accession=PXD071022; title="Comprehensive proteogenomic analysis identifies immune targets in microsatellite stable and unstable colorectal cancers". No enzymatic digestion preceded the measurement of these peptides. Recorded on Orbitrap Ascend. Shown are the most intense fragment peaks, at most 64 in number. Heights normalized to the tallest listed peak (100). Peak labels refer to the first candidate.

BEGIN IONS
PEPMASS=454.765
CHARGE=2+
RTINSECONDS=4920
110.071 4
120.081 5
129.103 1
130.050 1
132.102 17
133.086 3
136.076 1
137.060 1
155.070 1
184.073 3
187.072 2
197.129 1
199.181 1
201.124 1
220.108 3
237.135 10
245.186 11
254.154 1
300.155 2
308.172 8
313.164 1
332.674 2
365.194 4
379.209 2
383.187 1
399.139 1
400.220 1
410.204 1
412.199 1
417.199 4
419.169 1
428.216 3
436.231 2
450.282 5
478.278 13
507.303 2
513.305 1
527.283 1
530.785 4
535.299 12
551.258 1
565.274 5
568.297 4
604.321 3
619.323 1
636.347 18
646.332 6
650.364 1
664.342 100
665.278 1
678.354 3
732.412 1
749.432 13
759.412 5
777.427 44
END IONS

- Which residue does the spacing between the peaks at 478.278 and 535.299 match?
  The spacing of 57.021 matches glycine (G), whose residue mass is 57.021.

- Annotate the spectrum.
  132.102 y1, 245.186 y2, 237.135 b2, 308.172 b3, 365.194 b4, 478.278 b5, 535.299 b6, 664.342 b7, 332.674 b7++, 777.427 b8, 646.332 b7-H2O, 759.412 b8-H2O, 450.282 a5, 507.303 a6, 636.347 a7, 749.432 a8, 187.072 internal-GE, 300.155 internal-LGE, 379.209 internal-HAGL, 110.071 imm. H

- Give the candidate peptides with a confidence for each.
    VHAGLGELL (prob. 99%)

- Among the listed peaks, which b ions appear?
  b2, b3, b4, b5, b6, b7 and b8.

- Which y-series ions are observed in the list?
  y1 and y2.

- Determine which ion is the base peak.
  That peak, m/z 664.342, is b7: the first 7 residues (VHAGLGE), charge 1+.

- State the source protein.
  Serpin H1 (SERPINH1, P50454), residues 107 to 115.